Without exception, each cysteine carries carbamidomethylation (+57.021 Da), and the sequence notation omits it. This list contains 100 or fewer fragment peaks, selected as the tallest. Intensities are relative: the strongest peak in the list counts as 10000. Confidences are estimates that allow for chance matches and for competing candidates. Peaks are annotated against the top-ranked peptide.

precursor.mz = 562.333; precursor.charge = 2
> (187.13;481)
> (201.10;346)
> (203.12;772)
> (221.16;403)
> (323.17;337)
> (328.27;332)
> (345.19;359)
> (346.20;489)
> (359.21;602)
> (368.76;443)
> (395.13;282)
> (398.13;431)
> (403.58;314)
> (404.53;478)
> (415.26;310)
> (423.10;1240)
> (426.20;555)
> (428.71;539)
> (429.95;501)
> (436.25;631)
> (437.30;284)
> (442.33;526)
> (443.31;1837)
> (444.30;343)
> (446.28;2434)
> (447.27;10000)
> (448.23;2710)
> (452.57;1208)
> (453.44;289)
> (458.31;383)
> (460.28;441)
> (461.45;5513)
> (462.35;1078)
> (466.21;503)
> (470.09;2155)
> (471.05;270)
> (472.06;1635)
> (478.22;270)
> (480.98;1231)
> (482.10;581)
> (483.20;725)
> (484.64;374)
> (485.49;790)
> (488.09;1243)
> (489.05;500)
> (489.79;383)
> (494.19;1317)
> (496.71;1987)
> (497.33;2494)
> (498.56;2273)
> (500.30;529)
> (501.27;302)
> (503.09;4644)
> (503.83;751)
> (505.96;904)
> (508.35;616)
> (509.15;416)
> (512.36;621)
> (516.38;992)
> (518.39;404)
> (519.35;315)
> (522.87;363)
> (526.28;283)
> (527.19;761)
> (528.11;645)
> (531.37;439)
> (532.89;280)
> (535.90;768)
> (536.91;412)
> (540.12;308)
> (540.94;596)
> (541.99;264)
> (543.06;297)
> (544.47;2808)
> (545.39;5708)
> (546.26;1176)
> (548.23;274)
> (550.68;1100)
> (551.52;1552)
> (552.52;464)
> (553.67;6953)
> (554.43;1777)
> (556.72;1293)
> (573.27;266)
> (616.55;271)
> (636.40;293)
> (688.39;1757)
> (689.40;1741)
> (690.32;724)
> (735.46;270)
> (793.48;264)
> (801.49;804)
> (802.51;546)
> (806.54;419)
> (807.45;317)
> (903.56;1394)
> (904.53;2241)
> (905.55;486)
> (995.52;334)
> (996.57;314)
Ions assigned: y2 203.12, y5 488.09, y8 801.49, y10 995.52, b3 323.17, b5 508.35, b6 636.40, b7 735.46, b8 806.54, b9++ 461.45, b9-H2O 903.56, b9-NH3 904.53, y9++ or y5-H2O 470.09, precursor-H2O++ 553.67, y5 isotope 489.05, b9-NH3 isotope 905.55
Plausible peptides:
1. KGHGKKVADAL	firm
Modified residues: none; Molecular formula: C49H86N16O14; Theoretical neutral mass: 1122.6509 Da; Bonds covered: 7 of 10; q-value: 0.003; From protein: Hemoglobin subunit alpha (HBA1, P69905); Protein's organism: Homo sapiens; Termini: one end was not made by the enzyme; Residues the ladder does not order: G2-H3, G4-K5, A10-L11

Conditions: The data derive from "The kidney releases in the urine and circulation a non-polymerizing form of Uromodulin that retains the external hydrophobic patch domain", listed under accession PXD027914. The sample originates from Homo sapiens. Sample details: method: Orbitrap Fusion Lumos, chymotrypsin digest, CID. Protease: chymotrypsin. Fragmentation used: CID. Fragment tolerance: 0.5 m/z.